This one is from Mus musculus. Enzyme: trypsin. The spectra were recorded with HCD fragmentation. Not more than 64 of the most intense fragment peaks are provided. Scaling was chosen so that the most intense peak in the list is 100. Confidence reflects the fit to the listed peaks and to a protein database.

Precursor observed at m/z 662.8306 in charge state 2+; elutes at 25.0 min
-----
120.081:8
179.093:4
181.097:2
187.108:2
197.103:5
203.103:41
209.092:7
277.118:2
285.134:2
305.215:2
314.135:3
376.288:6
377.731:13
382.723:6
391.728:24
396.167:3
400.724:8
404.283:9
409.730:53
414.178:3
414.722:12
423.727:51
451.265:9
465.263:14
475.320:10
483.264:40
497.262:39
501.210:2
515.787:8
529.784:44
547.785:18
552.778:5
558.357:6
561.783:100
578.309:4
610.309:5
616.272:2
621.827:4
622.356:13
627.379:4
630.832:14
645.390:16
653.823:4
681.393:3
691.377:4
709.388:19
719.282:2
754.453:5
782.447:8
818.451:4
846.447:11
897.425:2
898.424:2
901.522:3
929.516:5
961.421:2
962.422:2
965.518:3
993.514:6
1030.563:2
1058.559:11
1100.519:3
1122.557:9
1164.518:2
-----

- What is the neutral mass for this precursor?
  Evaluating 2 × (m/z − 1.00728) gives 1323.647 Da.

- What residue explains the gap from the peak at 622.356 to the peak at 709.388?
  Gap: 87.032 | Match: serine (S) | Residue mass: 87.032

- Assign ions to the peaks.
  203.103 [y2 +PS], 616.272 [y5 +HFE], 404.283 [b1 +[TMTpro]-V], 475.320 [b2 +A], 622.356 [b3 +M[Oxidation]], 709.388 [b4 +S], 846.447 [b5 +H], 423.727 [b5^2+], 993.514 [b6 +F], 497.262 [b6^2+], 1122.557 [b7 +E], 561.783 [b7^2+], 610.309 [b8^2+ +P], 314.135 [y3-18], 558.357 [b3-64], 645.390 [b4-64], 691.377 [b4-18], 782.447 [b5-64], 414.722 [b5-18^2+], 929.516 [b6-64], 1058.559 [b7-64], 552.778 [b7-18^2+], 376.288 [a1], 681.393 [a4], 818.451 [a5], 965.518 [a6], 630.832 [parent-64^2+], 653.823 [parent-18^2+], 277.118 [FE internal], 285.134 [HF internal], 396.167 [HFE-18 internal], 414.178 [HFE internal], 501.210 [SHFE internal], 120.081 [imm F], 305.215 [intact tag]

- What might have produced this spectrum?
  [TMTpro]-VAM[Oxidation]SHFEPS, near certain

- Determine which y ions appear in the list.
  y2 and y5.

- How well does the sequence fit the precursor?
  Taking 662.8300 as the calculated m/z, the error equals +1.0 ppm.